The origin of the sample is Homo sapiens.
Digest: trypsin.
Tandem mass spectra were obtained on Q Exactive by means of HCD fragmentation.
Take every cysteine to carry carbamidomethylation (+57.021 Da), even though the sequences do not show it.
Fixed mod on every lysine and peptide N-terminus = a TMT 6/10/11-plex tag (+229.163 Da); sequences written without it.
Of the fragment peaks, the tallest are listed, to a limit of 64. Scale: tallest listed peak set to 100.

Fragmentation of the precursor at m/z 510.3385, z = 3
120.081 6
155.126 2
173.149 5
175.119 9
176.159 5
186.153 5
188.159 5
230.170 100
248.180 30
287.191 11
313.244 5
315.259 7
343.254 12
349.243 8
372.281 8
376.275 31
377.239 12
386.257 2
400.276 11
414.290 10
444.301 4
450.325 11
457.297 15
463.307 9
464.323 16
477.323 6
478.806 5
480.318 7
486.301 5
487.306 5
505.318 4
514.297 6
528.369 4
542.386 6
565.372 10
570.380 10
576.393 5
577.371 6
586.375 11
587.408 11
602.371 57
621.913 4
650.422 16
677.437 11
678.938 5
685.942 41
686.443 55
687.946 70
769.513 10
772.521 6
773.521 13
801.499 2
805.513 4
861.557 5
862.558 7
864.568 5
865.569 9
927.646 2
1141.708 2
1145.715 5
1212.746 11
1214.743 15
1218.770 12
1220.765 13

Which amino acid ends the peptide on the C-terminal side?
Lysine [K].

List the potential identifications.
GLGLKPEK (99%)

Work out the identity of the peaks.
376.28,y(1) +K
505.32,y(2) +E
602.37,y(3) +P
480.32,y(4)++ +K
565.37,y(6)++ +GL
621.91,y(7)++ +L
287.19,b(1) +G
400.28,b(2) +L
457.30,b(3) +G
570.38,b(4) +L
927.65,b(5) +K
464.32,b(5)++
577.37,b(7)++ +PE
487.31,y(2)-H2O
372.28,a(2)
542.39,a(4)
528.37,internal GLK
230.17,cleaved tag

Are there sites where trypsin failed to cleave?
Zero missed sites.

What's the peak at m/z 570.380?
Peak at m/z 570.380, assigned b(4): the first 4 residues (GLGL), charge 1+.

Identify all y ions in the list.
y1, y2, y3, y4, y6 and y7.